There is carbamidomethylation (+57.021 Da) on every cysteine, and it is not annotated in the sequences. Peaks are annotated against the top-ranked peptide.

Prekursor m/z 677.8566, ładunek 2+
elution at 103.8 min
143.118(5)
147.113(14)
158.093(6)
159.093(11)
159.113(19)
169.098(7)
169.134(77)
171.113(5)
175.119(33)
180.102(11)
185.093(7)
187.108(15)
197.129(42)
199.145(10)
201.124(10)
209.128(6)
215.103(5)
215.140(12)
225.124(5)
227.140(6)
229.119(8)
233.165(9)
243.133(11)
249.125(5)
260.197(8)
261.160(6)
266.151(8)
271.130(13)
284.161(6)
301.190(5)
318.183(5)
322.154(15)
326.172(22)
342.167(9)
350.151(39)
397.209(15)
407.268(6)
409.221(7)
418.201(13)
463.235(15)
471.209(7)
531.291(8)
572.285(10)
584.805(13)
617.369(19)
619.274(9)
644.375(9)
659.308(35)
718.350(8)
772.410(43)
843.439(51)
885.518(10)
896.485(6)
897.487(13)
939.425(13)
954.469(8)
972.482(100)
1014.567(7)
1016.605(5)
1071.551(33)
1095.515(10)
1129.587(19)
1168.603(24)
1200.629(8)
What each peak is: 175.12 y1; 409.22 y3; 572.29 y4; 843.44 y7; 972.48 y8; 1071.55 y9; 1168.60 y10; 584.81 y10²⁺; 187.11 b2; 284.16 b3; 158.09 y1-NH3; 954.47 y8-H2O; 169.10 b2-H2O; 266.15 b3-H2O; 159.11 a2; 169.13 int PV-CO; 185.09 int SP; 197.13 int PV; 201.12 int LS; 229.12 int VE; 326.17 int PVE; 397.21 int PVEA
Matches:
1. VSPVEALSYFSR	99%
Formula: C62H95N15O19
Explained intensity: 52%
Cleavages seen: 7 of 11
Measured neutral mass: 1353.699 Da

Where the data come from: Sample organism: Bombyx mori. Sample conditions: material: whole animal; time: pupa, day 3 post-pupation; stage: pupa. Peptides were generated by digestion with trypsin. Data were collected with HCD fragmentation on Orbitrap Exploris 480.